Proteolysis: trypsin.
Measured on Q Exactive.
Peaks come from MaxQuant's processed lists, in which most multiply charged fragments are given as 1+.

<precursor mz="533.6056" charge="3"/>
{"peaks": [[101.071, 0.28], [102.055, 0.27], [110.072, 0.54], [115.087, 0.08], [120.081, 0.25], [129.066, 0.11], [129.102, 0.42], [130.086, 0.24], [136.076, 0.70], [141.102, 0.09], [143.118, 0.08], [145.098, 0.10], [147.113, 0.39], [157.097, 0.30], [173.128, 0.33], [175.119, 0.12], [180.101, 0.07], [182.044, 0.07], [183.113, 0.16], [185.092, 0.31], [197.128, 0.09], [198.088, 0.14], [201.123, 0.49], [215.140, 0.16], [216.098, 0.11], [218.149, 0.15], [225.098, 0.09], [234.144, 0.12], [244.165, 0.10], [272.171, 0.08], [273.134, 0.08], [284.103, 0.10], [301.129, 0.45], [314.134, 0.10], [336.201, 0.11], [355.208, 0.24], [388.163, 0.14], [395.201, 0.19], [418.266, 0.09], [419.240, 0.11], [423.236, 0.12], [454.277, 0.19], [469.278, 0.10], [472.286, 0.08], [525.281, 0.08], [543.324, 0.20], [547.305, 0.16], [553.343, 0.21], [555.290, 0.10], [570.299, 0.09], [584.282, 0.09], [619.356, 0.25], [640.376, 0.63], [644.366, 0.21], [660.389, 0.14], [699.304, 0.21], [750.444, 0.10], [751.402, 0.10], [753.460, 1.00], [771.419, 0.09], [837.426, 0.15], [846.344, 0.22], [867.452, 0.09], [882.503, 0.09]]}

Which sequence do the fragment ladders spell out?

Precursor neutral mass is 1597.795 Da (m/z 533.6056, charge state 3+).

The y ladder begins at 19.018 (water plus a proton) and is read from the C-terminus:
y1 147.113: +128.095 = K
y2 218.149: +71.036 = A
y3 355.208: +137.059 = H
y4 454.277: +99.069 = V
y5 553.343: +99.066 = V
y6 640.376: +87.033 = S
y7 753.460: +113.084 = L/I
MH+ minus the last y ion: 845.34 = residues not identified by this step

b ladder as read from the N-terminus, with a proton (1.007) as the base:
b2 301.129: +300.122 = a mass that would fit H + Y, or N + W
b3 388.163: +87.034 = S
b5 584.282: +196.119 = a mass that would fit P + V
b6 699.304: +115.022 = D
b7 846.344: +147.040 = M(+15.99)

Partial sequence: [300.122 Da]S[196.119 Da]DM[+15.9949]LSVVHAK. L stands for leucine or isoleucine, which have the same mass.

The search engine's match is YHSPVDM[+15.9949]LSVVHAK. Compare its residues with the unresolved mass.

YH weighs 300.122, for the gap of 300.122.
PV weighs 196.121, for the gap of 196.119.
The peptide's calculated mass is 1597.792 Da.

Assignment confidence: 99%
Peaks accounted for: y1 at 147.113 | y2 at 218.149 | y3 at 355.208 | y4 at 454.277 | y5 at 553.343 | y6 at 640.376 | y7 at 753.460 | b2 at 301.129 | b3 at 388.163 | b5 at 584.282 | b6 at 699.304 | b7 at 846.344 | y1-H2O at 129.102 | y1-NH3 at 130.086 | y2-NH3 at 201.123 | a2 at 273.134 | int SP-CO at 157.097 | int SP at 185.092 | int PV at 197.128 | int HS at 225.098 | int VVH at 336.201 | int SVVH at 423.236 | immonium H at 110.072 | immonium Y at 136.076